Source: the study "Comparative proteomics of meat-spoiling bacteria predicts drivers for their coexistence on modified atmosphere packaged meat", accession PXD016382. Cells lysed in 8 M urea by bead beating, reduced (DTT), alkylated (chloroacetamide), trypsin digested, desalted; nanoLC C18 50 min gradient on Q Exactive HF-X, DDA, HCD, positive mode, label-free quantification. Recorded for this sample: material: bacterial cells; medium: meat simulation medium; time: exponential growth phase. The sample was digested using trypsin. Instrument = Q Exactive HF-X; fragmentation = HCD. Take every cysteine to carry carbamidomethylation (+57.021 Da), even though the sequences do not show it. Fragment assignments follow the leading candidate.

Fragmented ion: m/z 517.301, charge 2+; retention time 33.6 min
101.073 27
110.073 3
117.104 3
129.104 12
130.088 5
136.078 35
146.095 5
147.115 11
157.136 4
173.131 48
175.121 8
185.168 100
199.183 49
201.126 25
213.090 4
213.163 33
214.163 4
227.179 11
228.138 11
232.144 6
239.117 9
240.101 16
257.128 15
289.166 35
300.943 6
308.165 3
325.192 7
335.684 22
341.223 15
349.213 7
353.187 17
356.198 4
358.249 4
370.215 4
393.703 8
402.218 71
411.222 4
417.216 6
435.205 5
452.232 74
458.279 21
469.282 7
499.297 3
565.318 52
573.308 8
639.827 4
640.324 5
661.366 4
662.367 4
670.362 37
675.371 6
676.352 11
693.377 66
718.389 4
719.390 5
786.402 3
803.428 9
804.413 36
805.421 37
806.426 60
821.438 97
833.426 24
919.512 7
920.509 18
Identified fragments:
- immonium Q, 101.073
- immonium Y, 136.078
- y1, 175.121
- a2, 185.168
- b2, 213.163
- internal VQ, 228.138
- y2, 232.144
- internal QQ, 257.128
- y3, 289.166
- b3, 341.223
- internal VQQ, 356.198
- internal QQI, 370.215
- y7 2+, 411.222
- y4-NH3, 435.205
- y4, 452.232
- b4, 469.282
- y5, 565.318
- y6-NH3, 676.352
- y6, 693.377
- y7-NH3, 804.413
- y7-NH3 isotope, 805.421
- y7, 821.438
- y8, 920.509
Leading candidate: IVQQIYGGR, 0.99
Monoisotopic mass: 1032.5716 Da | Backbone bonds with an ion: 8 of 8 | Organism: Carnobacterium divergens | Observed mass: 1032.587 Da | Order not shown by the fragments: none
Likely interfering peptide: TVYPDSPVR, 2+, precursor 517.28. Ions: b2 201.126, y4 458.279, y5 573.308, y6 670.362, y7 833.426